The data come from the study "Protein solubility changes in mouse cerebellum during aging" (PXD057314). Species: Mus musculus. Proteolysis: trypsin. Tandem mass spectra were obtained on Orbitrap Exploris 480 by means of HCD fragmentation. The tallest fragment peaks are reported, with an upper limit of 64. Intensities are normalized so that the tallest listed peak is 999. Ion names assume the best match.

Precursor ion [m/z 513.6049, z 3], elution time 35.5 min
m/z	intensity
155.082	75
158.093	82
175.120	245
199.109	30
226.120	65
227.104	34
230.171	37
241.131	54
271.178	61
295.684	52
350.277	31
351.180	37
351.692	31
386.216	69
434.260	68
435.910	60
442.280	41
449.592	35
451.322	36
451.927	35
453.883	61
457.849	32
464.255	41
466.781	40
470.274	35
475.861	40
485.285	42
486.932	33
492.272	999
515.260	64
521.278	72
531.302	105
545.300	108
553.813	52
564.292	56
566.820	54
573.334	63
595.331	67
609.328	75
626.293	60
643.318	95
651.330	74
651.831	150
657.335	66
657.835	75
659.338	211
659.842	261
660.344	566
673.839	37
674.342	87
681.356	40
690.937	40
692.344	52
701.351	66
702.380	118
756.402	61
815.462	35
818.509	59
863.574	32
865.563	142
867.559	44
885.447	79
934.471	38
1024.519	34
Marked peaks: 175.120 [y1], 434.260 [b1], 295.684 [b2++], 545.300 [b6++], 609.328 [b7++], 158.093 [y1-NH3], 386.216 [y3-CH4SO], 515.260 [y4-CH4SO], 643.318 [y5-CH4SO], 756.402 [y6-CH4SO], 885.447 [y7-CH4SO], 573.334 [b2-NH3], 702.380 [b3-NH3], 351.692 [b3-NH3++], 815.462 [b4-NH3], 673.839 [b8-H2O++], 492.272 [precursor-CH4SO+++]
Putative peptide: [TMTpro]-ERELQEQM[Oxidation]R
Certainty: fairly confident, 95%
Also possible: -
Molecular formula: C56[13C]7H108N18[15N]2O22S
Calculated mass: 1537.7843 Da
Precursor error: +5.5 ppm
Share of listed intensity explained: 40%
Cleavages seen: 5 of 8
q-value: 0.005
Protein's organism: Mus musculus
Precursor neutral mass: 1537.793 Da
Order not shown by the fragments: E3-E6